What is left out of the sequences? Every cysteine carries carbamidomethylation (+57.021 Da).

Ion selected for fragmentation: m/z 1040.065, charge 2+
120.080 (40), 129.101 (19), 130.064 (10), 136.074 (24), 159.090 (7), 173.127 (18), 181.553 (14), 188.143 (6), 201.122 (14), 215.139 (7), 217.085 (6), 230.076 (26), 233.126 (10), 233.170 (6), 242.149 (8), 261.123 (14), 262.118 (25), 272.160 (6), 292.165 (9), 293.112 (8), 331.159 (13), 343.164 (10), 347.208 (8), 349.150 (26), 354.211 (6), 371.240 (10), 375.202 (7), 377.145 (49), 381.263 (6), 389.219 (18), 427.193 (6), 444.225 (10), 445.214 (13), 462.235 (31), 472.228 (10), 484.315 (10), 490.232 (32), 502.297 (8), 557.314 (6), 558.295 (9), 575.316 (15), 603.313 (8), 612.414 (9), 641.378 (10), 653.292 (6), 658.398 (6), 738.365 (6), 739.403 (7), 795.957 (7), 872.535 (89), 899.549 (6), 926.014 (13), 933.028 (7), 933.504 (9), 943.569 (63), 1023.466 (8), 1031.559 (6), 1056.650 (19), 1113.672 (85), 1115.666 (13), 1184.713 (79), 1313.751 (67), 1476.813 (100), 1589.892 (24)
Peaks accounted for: 120.080 is imm(F), 136.074 is imm(Y), 201.122 is a2, 215.139 is y2, 230.076 is DGG internal, 233.126 is PY-CO internal, 242.149 is AGL internal, 261.123 is PY internal, 262.118 is GGF internal, 292.165 is YK internal, 293.112 is YE internal, 343.164 is b4, 354.211 is y3-NH3, 371.240 is y3, 375.202 is GGFI internal, 377.145 is DGGF internal, 389.219 is PYK internal, 462.235 is a5, 484.315 is y4, 490.232 is b5, 502.297 is PYKL internal, 575.316 is a6, 603.313 is b6, 612.414 is y5, 658.398 is PYKLR internal, 872.535 is y7, 926.014 is y17++, 943.569 is y8, 1023.466 is b10, 1031.559 is p-NH3++, 1056.650 is y9, 1113.672 is y10, 1184.713 is y11, 1313.751 is y12, 1476.813 is y13, 1589.892 is y14
Suggested sequence: LDGGFIYEAGLAPYKLRPV (prob. 0.99)
Mods: none; Formula: C99H151N23O26; Calculated monoisotopic mass: 2078.1201 Da; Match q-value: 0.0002; Protein: Lactotransferrin (LTF, P02788); Order not shown by the fragments: L1-D2, P13-Y14, P18-V19

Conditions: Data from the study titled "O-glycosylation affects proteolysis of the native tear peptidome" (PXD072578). The sample comes from Homo sapiens. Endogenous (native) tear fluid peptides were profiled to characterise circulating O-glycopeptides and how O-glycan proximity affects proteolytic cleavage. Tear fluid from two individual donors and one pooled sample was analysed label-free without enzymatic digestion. No digest: the peptides were measured without adding a protease. How were the spectra acquired? On Orbitrap Eclipse, using HCD.